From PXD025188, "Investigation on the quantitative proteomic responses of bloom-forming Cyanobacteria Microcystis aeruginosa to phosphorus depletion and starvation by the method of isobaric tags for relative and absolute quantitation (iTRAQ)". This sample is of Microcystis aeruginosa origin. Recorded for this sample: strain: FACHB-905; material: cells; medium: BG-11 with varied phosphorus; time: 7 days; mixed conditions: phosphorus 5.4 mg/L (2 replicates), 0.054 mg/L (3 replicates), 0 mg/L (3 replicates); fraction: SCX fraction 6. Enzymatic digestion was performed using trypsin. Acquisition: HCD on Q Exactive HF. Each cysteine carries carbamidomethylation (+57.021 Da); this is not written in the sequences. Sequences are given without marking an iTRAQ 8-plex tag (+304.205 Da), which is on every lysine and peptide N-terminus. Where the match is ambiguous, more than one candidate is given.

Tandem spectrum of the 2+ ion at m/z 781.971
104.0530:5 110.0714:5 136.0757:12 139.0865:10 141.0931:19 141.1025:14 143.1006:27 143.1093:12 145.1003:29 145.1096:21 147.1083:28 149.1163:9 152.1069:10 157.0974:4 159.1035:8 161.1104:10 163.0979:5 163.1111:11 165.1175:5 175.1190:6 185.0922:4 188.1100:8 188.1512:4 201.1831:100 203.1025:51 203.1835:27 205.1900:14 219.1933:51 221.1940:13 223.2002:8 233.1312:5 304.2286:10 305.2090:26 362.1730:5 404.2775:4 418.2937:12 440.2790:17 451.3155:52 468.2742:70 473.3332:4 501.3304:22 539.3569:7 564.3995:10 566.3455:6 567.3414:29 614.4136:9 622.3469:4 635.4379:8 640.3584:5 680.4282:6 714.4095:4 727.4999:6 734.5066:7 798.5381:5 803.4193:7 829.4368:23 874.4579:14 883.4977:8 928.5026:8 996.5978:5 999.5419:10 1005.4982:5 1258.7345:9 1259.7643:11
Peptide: YVFDVALK (99%)
Modifications: only the fixed ones | Chemical formula: C61[13C]14H119N15[15N]2O18 | Calculated monoisotopic mass: 1561.9329 Da | Bonds covered: 7 of 7 | Species: Microcystis aeruginosa
Peaks accounted for: 468.2742 -> b(1) | 451.3155 -> y(1) | 567.3414 -> b(2) | 305.2090 -> intact tag | 829.4368 -> b(4) | 440.2790 -> a(1) | 136.0757 -> imm(Y) | 564.3995 -> y(2) | 999.5419 -> b(6) | 635.4379 -> y(3) | 928.5026 -> b(5) | 734.5066 -> y(4) | 996.5978 -> y(6) | 714.4095 -> b(3)